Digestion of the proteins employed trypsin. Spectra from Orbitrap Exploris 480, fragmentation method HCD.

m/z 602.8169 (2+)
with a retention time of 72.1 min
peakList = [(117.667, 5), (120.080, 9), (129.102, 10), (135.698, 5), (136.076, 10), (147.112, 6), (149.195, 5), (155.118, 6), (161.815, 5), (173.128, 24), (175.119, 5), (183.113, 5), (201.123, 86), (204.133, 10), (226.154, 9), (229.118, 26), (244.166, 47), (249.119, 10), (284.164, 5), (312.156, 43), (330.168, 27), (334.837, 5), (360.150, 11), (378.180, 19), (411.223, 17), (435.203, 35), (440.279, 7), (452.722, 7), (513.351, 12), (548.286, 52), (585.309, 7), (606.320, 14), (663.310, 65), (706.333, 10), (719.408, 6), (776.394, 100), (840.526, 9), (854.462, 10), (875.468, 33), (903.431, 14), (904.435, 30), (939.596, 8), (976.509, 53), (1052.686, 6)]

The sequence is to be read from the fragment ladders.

The precursor at m/z 602.8169 with charge 2+ has a neutral mass of 1203.619 Da.

y ions read from the C-terminal end; the starting point is water plus a proton (19.018):
y1 147.112: +128.094 = K
y2 204.133: +57.021 = G
y ion 378.180: +174.047 = a mass that would fit S + S
y ion 435.203: +57.023 = G
y ion 548.286: +113.083 = L/I
y ion 663.310: +115.024 = D
y ion 776.394: +113.084 = L/I
y ion 875.468: +99.074 = V
y ion 976.509: +101.041 = T
What is left from the last y ion to MH+: 228.12 = a gap that may be D + L/I, or E + V (this step gives no order)

Reading the b ions from the N-terminus, with a proton (1.007) as the start:
b2 229.118: +228.111 = a gap that may be D + L/I, or E + V, or M + P (this step gives no order)
b3 330.168: +101.050 = T

So far the sequence reads [gap 228.111]TVLDLG[gap 174.047]GK, with masses in place of the unread parts. Each L may be isoleucine.

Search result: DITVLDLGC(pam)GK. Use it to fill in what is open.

DI weighs 228.111, for the gap of 228.111.
C(pam) weighs 174.046, for the gap of 174.047.
Peptide mass: 1203.617 Da (calculated).

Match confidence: strong
Peak assignments:
y1 147.112
y2 204.133
y3 378.180
y4 435.203
y5 548.286
y6 663.310
y7 776.394
y8 875.468
y9 976.509
b2 229.118
b3 330.168
y1-H2O 129.102
b3-H2O 312.156
b4-H2O 411.223
a2 201.123